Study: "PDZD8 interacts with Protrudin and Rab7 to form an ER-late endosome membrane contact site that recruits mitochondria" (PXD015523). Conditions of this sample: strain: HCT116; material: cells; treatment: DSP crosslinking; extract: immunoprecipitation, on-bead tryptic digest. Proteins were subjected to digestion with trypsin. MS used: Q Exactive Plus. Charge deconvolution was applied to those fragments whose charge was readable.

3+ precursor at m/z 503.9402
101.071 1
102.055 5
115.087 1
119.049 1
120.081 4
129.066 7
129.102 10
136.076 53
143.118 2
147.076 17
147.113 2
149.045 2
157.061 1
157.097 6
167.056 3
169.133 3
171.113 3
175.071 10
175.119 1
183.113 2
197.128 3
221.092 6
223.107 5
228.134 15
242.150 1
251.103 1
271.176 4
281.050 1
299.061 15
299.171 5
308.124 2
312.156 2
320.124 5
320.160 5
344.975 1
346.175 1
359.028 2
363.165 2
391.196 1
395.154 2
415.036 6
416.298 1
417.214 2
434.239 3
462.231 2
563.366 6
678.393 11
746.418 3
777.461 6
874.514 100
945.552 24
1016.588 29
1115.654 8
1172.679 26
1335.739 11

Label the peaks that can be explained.
y1+ +K 147.113 | y3+ +LR 416.298 | y4+ +F 563.366 | y5+ +D 678.393 | y6+ +V 777.461 | y7+ +P 874.514 | y8+ +A 945.552 | y9+ +A 1016.588 | y10+ +V 1115.654 | y11+ +G 1172.679 | y12+ +Y 1335.739 | b2+ +SS 175.071 | b4+ +YG 395.154 | y1-H2O+ 129.102 | b2-H2O+ 157.061 | b3-H2O+ 320.124 | a2+ 147.076 | int(VA-CO) 143.118 | int(GV) 157.097 | int(PV-CO) 169.133 | int(VA) 171.113 | int(PV) 197.128 | int(YG) 221.092 | int(SY-CO) 223.107 | int(GVA) 228.134 | int(VAA) 242.150 | int(SY) 251.103 | int(GVAA) 299.171 | int(SYG) 308.124 | int(PVD) 312.156 | int(YGV) 320.160 | int(YGVA) 391.196 | imm. F 120.081 | imm. Y 136.076

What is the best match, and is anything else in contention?
SSYGVAAPVDFLRK, secure